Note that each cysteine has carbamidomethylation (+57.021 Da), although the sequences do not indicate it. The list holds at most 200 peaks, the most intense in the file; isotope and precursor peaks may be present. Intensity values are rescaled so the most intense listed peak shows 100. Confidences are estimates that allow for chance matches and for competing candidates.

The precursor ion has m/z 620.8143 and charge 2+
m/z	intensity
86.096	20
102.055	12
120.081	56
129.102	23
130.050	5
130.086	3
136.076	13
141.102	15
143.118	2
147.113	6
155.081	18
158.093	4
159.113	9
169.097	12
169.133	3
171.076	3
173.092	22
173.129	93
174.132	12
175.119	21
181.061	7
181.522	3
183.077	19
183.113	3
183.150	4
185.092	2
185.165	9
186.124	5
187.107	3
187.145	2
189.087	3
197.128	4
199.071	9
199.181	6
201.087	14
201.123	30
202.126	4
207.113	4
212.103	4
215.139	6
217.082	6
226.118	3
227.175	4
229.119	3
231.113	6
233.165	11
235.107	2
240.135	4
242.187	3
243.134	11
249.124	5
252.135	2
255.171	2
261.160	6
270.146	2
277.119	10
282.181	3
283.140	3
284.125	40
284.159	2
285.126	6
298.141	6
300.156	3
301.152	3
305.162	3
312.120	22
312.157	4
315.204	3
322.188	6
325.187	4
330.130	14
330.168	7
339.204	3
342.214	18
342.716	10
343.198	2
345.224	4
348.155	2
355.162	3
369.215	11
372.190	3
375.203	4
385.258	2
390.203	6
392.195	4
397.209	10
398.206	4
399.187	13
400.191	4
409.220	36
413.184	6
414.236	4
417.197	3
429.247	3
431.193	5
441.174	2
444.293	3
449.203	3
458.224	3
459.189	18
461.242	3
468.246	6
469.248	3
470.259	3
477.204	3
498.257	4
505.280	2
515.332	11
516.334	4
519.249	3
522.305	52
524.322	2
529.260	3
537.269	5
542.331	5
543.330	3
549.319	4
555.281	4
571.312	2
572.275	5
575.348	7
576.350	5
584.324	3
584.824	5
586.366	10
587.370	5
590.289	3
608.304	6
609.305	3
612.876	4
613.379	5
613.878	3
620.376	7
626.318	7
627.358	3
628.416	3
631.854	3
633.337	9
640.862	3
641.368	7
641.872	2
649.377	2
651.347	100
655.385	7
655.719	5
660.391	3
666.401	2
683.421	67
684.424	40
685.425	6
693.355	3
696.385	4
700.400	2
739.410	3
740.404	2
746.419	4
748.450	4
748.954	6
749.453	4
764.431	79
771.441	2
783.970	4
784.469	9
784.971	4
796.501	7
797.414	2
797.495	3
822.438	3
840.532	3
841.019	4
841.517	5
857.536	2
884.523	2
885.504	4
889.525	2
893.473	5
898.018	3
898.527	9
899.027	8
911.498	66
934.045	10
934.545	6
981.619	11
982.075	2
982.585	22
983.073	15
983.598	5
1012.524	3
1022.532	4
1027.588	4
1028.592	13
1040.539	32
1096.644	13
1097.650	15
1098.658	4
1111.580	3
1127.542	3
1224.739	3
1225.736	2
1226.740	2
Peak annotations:
ion	m/z
y5	651.347
int. IS-CO	173.129
y6	764.431
y7	911.498
Imm-F	120.081
y4	522.305
y3	409.220
y8	1040.539
int. IS	201.123
a2	173.092
b3-H2O	312.120
y1	175.119
Imm-L/I	86.096
b2-H2O	183.077
b4-H2O	459.189
b3	330.130
b2	201.087
a1	102.055
int. IS-CO M+1	174.132
int. FL-CO	233.165
int. LE	243.134
int. EF	277.119
y5-H2O	633.337
int. EIS	330.168
int. FL	261.160
y2	322.188
int. EFL	390.203
int. LE-CO	215.139
int. EF-CO	249.124
b5-H2O	572.275
int. IS M+1	202.126
int. EIS-H2O	312.157
y6-H2O	746.419
y8-H2O	1022.532
y3-NH3	392.195
int. SF-CO	207.113
y1-NH3	158.093
y2-NH3	305.162
int. EFLE	519.249
int. EFL-H2O	372.190
y9	1111.580
int. AEFL	461.242
int. IS-H2O	183.113
int. AEF	348.155
int. SF	235.107
y4-NH3	505.280
Peptide call: EAEFLEISFR
ID confidence: confident
PTMs: none | Elemental formula: C57H85N13O18 | Monoisotopic mass: 1239.6136 Da | Error: +0.4 ppm | Bond coverage: 9 of 9 | Protein match: LETM1-like protein (KIW84_062264, A0A9D4W7Y5) | Measured neutral mass: 1239.614 Da | Order not fixed by the main ion series: none

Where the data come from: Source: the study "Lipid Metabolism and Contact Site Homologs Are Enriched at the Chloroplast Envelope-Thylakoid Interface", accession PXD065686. organism=Lathyrus oleraceus. Recorded for this sample: material: chloroplast membrane fraction; extract: sucrose gradient membrane fraction, in-gel tryptic digest. Digestion was done with trypsin. Measured on Orbitrap Eclipse.